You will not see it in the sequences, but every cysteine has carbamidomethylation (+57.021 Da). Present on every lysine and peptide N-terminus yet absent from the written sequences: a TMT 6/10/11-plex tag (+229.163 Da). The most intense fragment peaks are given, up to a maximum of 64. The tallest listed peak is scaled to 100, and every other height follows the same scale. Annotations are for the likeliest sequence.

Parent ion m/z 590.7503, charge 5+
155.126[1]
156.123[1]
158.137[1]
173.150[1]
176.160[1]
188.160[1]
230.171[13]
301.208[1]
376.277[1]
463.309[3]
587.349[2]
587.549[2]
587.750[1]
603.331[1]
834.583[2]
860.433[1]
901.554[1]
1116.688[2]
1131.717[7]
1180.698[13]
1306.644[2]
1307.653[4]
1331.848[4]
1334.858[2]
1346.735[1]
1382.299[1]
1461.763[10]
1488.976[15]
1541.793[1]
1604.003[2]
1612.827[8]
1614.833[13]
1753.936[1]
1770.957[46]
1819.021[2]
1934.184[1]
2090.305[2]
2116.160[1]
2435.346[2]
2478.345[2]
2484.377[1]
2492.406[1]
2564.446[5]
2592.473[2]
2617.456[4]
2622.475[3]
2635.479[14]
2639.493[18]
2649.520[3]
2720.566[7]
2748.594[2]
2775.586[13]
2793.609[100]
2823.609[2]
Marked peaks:
y1 +K 376.277
y3 +TK 834.583
y6 +PAE 1131.717
y7 +K 1488.976
y8 +D 1604.003
y10 +KE 2090.305
y15 2649.520
b1 +A 301.208
b4 +SSQ 603.331
b6 +QE 860.433
b8 +KE 1346.735
b9 +D 1461.763
b10 +K 1819.021
b13 +PAE 2116.160
prec-NH3(5+) 587.349
cleaved tag 230.171
prec-NH3(5+) isotope 587.549
prec-NH3(5+) 2nd isotope 587.750
Possible identities:
* ASSQQEKEDKPAETKK: fairly high, 90%
Chemical formula: C114[13C]20H226N27[15N]5O40
Calculated monoisotopic mass: 2948.7157 Da
Error: -0.2 ppm
Backbone bonds with an ion: 8 of 15
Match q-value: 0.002
Taxon: Homo sapiens
Observed mass: 2948.715 Da
Order not shown by the fragments: S2-Q4, Q5-E6, K7-E8, P11-E13, T14-K15

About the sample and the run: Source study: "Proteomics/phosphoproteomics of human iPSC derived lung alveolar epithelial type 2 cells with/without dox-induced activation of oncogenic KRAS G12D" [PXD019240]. The analysed material came from Homo sapiens. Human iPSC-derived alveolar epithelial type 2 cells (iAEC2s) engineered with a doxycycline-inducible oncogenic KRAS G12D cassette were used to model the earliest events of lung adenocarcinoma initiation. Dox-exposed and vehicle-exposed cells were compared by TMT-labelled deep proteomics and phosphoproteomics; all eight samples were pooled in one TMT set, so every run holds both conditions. Conditions of this sample: strain: iPSC line with NKX2-1 GFP and SFTPC tdTomato reporters; material: iPSC-derived alveolar epithelial type 2 cells; genotype: doxycycline-inducible KRAS G12D in AAVS1; extract: whole proteome; tmt mix: doxycycline vs vehicle. Proteins were digested with trypsin. Spectra were acquired on Q Exactive HF-X. Processing: isotope clusters collapsed and converted to charge 1; other peaks left as measured.